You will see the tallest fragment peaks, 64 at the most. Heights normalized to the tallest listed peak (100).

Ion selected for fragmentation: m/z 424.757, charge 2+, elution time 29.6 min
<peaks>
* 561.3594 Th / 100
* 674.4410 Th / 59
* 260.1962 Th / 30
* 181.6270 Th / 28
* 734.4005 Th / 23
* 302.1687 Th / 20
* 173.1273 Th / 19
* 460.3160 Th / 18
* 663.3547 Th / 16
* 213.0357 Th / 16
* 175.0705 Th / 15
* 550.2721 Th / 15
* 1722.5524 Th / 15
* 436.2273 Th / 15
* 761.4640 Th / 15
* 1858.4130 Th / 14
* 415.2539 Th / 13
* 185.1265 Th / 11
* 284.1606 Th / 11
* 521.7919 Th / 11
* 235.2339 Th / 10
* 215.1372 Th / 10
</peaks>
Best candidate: SSITSILK
Confidence: 99%
Could also be: none found
Formula: C37H69N9O13
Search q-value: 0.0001
Organism: Saccharomyces cerevisiae
Stretches of unproven order: S5-I6, L7-K8
Fragment annotation:
561.3594 → y5
674.4410 → y6
260.1962 → y2
302.1687 → int. SIT
460.3160 → y4
175.0705 → b2
415.2539 → int. ITSI
284.1606 → int. SIT-H2O
215.1372 → int. IT

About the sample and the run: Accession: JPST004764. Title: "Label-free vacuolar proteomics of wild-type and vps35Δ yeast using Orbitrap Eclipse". Sample organism: Saccharomyces cerevisiae. Recorded for this sample: strain: BY4741; material: isolated vacuoles; genotype: vps35 deletion; time: stationary phase. Digested with trypsin. Instrument used: Orbitrap Eclipse. Fragmentation used: HCD.